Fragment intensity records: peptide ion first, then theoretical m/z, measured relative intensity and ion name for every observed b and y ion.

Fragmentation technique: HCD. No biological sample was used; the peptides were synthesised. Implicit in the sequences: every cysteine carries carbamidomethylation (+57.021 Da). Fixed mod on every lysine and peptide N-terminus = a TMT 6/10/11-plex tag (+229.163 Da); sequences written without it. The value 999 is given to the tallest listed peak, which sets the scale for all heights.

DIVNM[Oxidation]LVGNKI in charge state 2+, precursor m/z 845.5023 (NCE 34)
[345.197,999] <b_1>
[458.281,726] <b_2>
[489.360,272] <y_2>
[557.350,726] <b_3>
[603.403,182] <y_3>
[660.424,908] <y_4>
[671.393,454] <b_4>
[759.493,454] <y_5>
[779.955,272] <b_10++>
[818.428,182] <b_5>
[872.577,272] <y_6>
[931.512,182] <b_6>
[1030.580,182] <b_7>

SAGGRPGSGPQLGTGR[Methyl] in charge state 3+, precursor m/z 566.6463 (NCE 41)
[189.135,889] <y_1>
[246.156,150] <y_2>
[317.202,310] <b_1>
[329.695,709] <b_5++>
[347.204,130] <y_3>
[371.714,160] <y_7++>
[388.239,340] <b_2>
[404.225,799] <y_4>
[406.732,60] <b_7++>
[445.261,370] <b_3>
[450.248,80] <b_8++>
[478.759,549] <b_9++>
[502.282,470] <b_4>
[517.309,659] <y_5>
[520.778,290] <y_11++>
[527.286,120] <b_10++>
[591.315,749] <b_11++>
[627.339,70] <y_13++>
[645.368,230] <y_6>
[647.857,220] <b_12++>
[655.850,130] <y_14++>
[676.368,460] <b_13++>
[691.368,300] <y_15++>
[726.891,190] <b_14++>
[742.421,559] <y_7>
[755.402,330] <b_15++>
[799.442,350] <y_8>
[886.474,260] <y_9>
[943.496,240] <y_10>
[1040.548,999] <y_11>

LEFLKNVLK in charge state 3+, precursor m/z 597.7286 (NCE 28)
[343.254,464] <b_1>
[376.276,436] <y_1>
[472.297,295] <b_2>
[489.360,689] <y_2>
[530.368,225] <y_5++>
[545.357,478] <b_5++>
[586.910,310] <y_6++>
[602.379,661] <b_6++>
[651.913,999] <b_7++>
[660.444,746] <y_7++>
[702.471,352] <y_4>
[708.455,366] <b_8++>
[724.966,563] <y_8++>
[732.449,295] <b_4>

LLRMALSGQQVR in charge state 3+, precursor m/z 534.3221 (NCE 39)
[175.119,849] <y_1>
[274.187,80] <y_2>
[306.723,420] <b_3++>
[337.683,30] <y_6++>
[343.254,220] <b_1>
[372.244,50] <b_4++>
[402.246,120] <y_3>
[407.762,120] <b_5++>
[456.338,170] <b_2>
[464.304,140] <b_6++>
[507.820,230] <b_7++>
[530.305,90] <y_4>
[536.331,390] <b_8++>
[587.326,390] <y_5>
[600.360,739] <b_9++>
[629.856,150] <y_11++>
[664.390,689] <b_10++>
[674.358,999] <y_6>
[713.924,170] <b_11++>
[743.480,30] <b_4>
[787.442,290] <y_7>
[858.479,230] <y_8>
[989.520,210] <y_9>
[1199.713,50] <b_9>

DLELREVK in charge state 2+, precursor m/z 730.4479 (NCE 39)
[345.197,999] <b_1>
[376.276,549] <y_1>
[380.748,20] <y_4++>
[428.758,40] <b_5++>
[437.290,260] <y_5++>
[458.281,360] <b_2>
[475.344,310] <y_2>
[542.814,10] <b_7++>
[558.353,350] <y_7++>
[587.324,929] <b_3>
[604.387,280] <y_3>
[700.408,340] <b_4>
[760.488,30] <y_4>
[873.572,140] <y_5>
[985.552,100] <b_6>
[1084.620,30] <b_7>
[1115.699,160] <y_7>